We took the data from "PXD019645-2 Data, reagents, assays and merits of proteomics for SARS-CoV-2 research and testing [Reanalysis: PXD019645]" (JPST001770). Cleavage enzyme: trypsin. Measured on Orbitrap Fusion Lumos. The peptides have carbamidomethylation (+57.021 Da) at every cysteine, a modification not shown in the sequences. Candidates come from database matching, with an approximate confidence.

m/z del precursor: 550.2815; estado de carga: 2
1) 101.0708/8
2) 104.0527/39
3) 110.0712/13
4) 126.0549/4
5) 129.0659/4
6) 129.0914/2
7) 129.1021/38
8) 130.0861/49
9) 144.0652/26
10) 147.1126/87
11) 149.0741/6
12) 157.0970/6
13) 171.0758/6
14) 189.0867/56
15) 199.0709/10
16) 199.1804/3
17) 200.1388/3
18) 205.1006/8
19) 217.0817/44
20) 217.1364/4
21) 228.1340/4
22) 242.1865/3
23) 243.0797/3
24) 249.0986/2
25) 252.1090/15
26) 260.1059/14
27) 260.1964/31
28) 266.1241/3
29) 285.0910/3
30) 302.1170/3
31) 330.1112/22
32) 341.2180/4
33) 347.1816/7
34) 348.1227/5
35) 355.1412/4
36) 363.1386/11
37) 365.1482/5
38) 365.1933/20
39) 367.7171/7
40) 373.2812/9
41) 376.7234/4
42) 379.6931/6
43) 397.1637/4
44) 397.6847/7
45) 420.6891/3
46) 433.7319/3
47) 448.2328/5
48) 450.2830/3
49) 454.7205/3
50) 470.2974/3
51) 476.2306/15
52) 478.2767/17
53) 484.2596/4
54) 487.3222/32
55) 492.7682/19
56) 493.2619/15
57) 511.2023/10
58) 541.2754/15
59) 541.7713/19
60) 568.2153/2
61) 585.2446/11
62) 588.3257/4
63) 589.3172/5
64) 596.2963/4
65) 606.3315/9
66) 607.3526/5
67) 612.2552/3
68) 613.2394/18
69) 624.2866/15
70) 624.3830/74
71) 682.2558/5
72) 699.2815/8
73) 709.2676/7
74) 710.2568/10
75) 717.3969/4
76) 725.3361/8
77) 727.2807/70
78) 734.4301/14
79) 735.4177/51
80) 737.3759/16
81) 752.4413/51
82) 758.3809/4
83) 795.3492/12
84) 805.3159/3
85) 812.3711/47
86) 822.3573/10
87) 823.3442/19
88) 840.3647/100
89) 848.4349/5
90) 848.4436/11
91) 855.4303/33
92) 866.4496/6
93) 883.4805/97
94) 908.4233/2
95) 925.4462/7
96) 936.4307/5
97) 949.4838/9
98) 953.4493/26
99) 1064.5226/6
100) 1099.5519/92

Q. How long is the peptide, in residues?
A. A total of 9 residues.

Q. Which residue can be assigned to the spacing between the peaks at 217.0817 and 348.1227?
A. Spacing 131.0410 -> methionine (M), residue mass 131.0405.

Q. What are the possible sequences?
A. DTMQHNLIK [0.99]

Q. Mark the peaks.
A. 101.0708 immonium Q, 104.0527 immonium M, 110.0712 immonium H, 129.1021 y1-H2O, 130.0861 y1-NH3, 147.1126 y1, 189.0867 a2, 199.0709 b2-H2O, 200.1388 internal NL-CO, 217.0817 b2, 228.1340 internal NL, 242.1865 y2-H2O, 252.1090 internal HN, 260.1059 internal MQ, 260.1964 y2, 266.1241 internal QH, 330.1112 b3-H2O, 341.2180 internal NLI, 348.1227 b3, 355.1412 b6-H2O++, 365.1933 internal HNL, 373.2812 y3, 376.7234 y6++, 397.1637 internal MQH, 420.6891 b7++, 433.7319 y7-NH3++, 470.2974 y4-NH3, 478.2767 internal HNLI, 484.2596 y8-NH3++, 487.3222 y4, 492.7682 y8++, 541.2754 precursor-H2O++, 541.7713 precursor-NH3++, 585.2446 a5, 607.3526 y5-NH3, 613.2394 b5, 624.3830 y5, 709.2676 b6-H2O, 710.2568 b6-NH3, 727.2807 b6, 735.4177 y6-NH3, 752.4413 y6, 812.3711 a7, 822.3573 b7-H2O, 823.3442 b7-NH3, 840.3647 b7, 866.4496 y7-NH3, 883.4805 y7, 936.4307 b8-NH3, 953.4493 b8, 1099.5519 precursor

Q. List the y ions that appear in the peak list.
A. y1, y2, y3, y4, y5, y6, y7 and y8.

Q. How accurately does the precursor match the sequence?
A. The deviation from the calculated m/z of 550.2819 is -0.7 ppm.